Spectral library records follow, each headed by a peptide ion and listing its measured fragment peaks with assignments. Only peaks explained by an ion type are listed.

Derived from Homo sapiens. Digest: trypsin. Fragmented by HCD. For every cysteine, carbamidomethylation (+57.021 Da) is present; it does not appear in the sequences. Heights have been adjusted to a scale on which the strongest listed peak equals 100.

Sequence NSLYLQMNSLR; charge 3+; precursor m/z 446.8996
101.071 42 immonium Q
104.053 52 immonium M
136.076 55 immonium Y
173.128 60 internal-SL-28
174.087 17 a2
175.119 38 y1
201.123 26 internal-SL
202.082 27 b2
242.150 17 internal-LQ
249.160 24 internal-LY-28
277.155 14 internal-LY
287.171 14 a3
288.203 14 y2
297.156 25 b3-18
298.139 7 b3-17
315.166 77 b3
365.687 9 y6-18(2+)
375.235 44 y3
460.220 7 b4-18
472.251 24 y4-17
478.230 35 b4
489.278 100 y4
591.315 10 b5
603.292 14 y5-17
620.318 86 y5
731.351 29 y6-17
748.377 22 y6
861.462 11 y7
Confidence in the match: good, 95%
Next best: NTVYLQMNSLR [speculative, 5%]

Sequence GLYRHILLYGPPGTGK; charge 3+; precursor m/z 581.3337
129.102 58 y1-18
136.076 26 immonium Y
147.113 8 y1
204.135 8 y2
252.135 7 internal-GPP
305.183 8 y3
334.178 8 b3
353.183 5 internal-PPGT
362.203 5 y4
410.203 8 internal-PPGTG
441.246 8 y5-18
459.257 31 y5
538.300 16 y6-18
556.310 95 y6
595.317 13 y7-18
613.329 100 y7
776.393 61 y8
889.482 17 y9
Confidence in the match: good, 90%

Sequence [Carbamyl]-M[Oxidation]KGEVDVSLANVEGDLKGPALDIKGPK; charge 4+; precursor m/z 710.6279
129.102 73 y1-18
147.113 12 y1
173.128 10 internal-SL-28
186.087 11 internal-AN
186.124 11 internal-KG
191.048 15 b1
201.123 18 internal-SL
226.119 8 internal-GPA
229.118 9 internal-EV
242.185 17 internal-LK
244.165 20 y2
301.187 43 y3
302.098 21 internal-EGD
415.181 8 internal-EGDL
429.281 12 y4
444.199 29 b8-18(2+)
453.205 16 b8(2+)
505.206 11 b4
542.364 15 y5
562.344 23 y11(2+)
587.248 12 b5-17
604.276 10 b5
618.888 25 y12(2+)
657.390 15 y6
702.275 15 b6-17
704.909 27 y14(2+)
719.303 46 b6
760.425 21 y15-18(2+)
769.432 52 y15(2+)
801.347 8 b7-17
818.364 9 b7
818.966 27 y16(2+)
875.986 46 y17(2+)
887.392 43 b8-18
888.383 16 b8-17
902.992 14 y18-17(2+)
905.401 19 b8
911.505 50 y18(2+)
938.565 27 y9
995.587 100 y10
1011.561 12 y20(2+)
1123.681 22 y11
1236.760 9 y12
Confidence in the match: firm, 99%